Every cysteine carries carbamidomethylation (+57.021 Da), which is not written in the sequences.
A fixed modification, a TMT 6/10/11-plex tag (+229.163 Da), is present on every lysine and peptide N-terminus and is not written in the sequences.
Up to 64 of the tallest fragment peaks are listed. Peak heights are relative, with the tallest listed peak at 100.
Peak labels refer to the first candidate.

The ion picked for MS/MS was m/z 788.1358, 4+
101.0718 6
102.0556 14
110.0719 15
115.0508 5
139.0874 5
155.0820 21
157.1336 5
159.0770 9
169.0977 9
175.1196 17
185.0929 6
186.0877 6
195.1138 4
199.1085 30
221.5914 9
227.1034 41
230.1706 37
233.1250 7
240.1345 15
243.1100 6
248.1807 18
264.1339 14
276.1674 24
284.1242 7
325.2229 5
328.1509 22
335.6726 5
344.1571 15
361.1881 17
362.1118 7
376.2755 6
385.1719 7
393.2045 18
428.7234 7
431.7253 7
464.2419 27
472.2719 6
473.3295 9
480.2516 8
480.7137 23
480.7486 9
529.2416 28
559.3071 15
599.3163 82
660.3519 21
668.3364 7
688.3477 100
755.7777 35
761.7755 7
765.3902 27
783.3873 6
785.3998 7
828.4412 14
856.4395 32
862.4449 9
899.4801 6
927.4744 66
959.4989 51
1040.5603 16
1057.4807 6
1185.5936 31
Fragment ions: y1 +R 175.1196 | y2 +T 276.1674 | y5 +PPE 599.3163 | y8²⁺ +PPS[+79.9663] 480.7137 | y9 +P 1057.4807 | y9²⁺ 529.2416 | b3 +GQG 472.2719 | b4 +S 559.3071 | b5 +E 688.3477 | b6 +P 785.3998 | b7 +A 856.4395 | b8 +A 927.4744 | b9 +I 1040.5603 | y6-H3PO4 668.3364 | y7-H3PO4 765.3902 | y8-H3PO4 862.4449 | y8-H3PO4²⁺ 431.7253 | y9-H3PO4 959.4989 | y9-H3PO4²⁺ 480.2516 | y11-H3PO4 1185.5936 | a5 660.3519 | a7 828.4412 | a8 899.4801 | internal GG 115.0508 | internal GP 155.0820 | internal TG 159.0770 | internal PA 169.0977 | internal QG 186.0877 | internal PP 195.1138 | internal TP 199.1085 | internal EP 227.1034 | internal PAA 240.1345 | internal GGQ 243.1100 | internal GPE 284.1242 | internal PET 328.1509 | internal TGGQ 344.1571 | internal PPS[+79.9663] 362.1118 | internal SEPA 385.1719 | Q immonium 101.0718 | E immonium 102.0556 | whole tag 230.1706 | y9-H3PO4²⁺ iso1 480.7486
ID: GQGSEPAAITGGQVGPETPEPPPS[+79.9663]PPETR, 99%
Mods: phosphorylation on S24
Error: +7.1 ppm
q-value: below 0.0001
Source protein: EH domain-binding protein 1-like protein 1 (Ehbp1l1, Q99MS7)
Position in protein: 261-289
Organism: Mus musculus

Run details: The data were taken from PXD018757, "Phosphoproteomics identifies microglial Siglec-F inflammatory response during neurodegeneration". Sample species: Mus musculus. The sample: method: TMT labelled, phosphopeptide enrichment, LC-MS/MS. Proteins were proteolysed with trypsin. Fragmentation was carried out by HCD.